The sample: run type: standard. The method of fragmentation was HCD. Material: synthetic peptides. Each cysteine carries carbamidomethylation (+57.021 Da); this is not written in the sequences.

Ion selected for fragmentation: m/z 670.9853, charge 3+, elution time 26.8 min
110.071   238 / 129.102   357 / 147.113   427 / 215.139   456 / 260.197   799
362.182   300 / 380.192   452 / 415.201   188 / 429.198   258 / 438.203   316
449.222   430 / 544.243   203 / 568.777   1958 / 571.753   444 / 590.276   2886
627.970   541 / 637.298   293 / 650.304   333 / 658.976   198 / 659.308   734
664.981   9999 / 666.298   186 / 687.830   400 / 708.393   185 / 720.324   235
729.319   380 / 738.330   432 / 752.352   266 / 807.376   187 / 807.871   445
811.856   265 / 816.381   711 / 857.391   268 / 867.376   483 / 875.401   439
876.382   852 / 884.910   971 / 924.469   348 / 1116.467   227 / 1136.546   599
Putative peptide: EIHQETHPDSETAFEIK
Match confidence: very high, 99%
Also possible: none
Modifications: none
Precursor error: +0.5 ppm
Explained intensity: 89%
Order taken from the database: T6-H7, P8-D9, S10-E11, T12-F14
Marked peaks: Imm-H (110.071), y1-H2O (129.102), y1 (147.113), a2 (215.139), y2 (260.197), b3-H2O (362.182), b3 (380.192), b7-H2O++ (429.198), b7++ (438.203), b9++ (544.243), y10++ (568.777), y15+++ (590.276), y16+++ (627.970), b5 (637.298), precursor-H2O+++ (664.981), y12++ (687.830), y6 (708.393), b6-H2O (720.324), b13-H2O++ (729.319), y13++ (752.352), y14-H2O++ (807.376), y14-NH3++ (807.871), b14++ (811.856), y14++ (816.381), b7-H2O (857.391), b15-H2O++ (867.376), b7 (875.401), b15++ (876.382), y15++ (884.910), y8 (924.469), y10 (1136.546)